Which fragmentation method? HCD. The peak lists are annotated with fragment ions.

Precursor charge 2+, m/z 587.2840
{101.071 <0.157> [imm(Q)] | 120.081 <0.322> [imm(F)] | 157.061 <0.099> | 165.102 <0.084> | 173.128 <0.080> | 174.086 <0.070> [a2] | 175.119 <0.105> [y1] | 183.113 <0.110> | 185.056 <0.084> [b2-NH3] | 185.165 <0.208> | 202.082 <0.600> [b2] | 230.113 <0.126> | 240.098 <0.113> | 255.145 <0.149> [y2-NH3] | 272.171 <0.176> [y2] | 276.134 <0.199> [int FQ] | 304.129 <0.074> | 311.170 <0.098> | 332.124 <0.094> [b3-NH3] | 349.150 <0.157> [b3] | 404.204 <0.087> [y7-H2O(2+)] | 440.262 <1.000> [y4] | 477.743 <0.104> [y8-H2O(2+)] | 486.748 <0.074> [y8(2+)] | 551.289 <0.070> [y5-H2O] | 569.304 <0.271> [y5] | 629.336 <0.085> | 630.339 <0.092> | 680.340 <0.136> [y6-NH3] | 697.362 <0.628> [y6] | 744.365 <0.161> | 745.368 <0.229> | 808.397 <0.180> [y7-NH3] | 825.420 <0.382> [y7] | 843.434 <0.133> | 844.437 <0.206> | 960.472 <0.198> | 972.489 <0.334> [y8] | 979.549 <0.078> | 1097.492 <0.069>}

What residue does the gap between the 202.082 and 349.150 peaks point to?
Spacing 147.068 -> phenylalanine (F), residue mass 147.068.

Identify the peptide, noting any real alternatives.
SNFQQEPAPR
Posterior probability: 99%
Next best: none in contention

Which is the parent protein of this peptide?
Synaptopodin (SYNPO, Q8N3V7), residues 672 to 681.

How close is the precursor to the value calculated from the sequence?
The computed m/z is 587.2860; the error is therefore -3.4 ppm.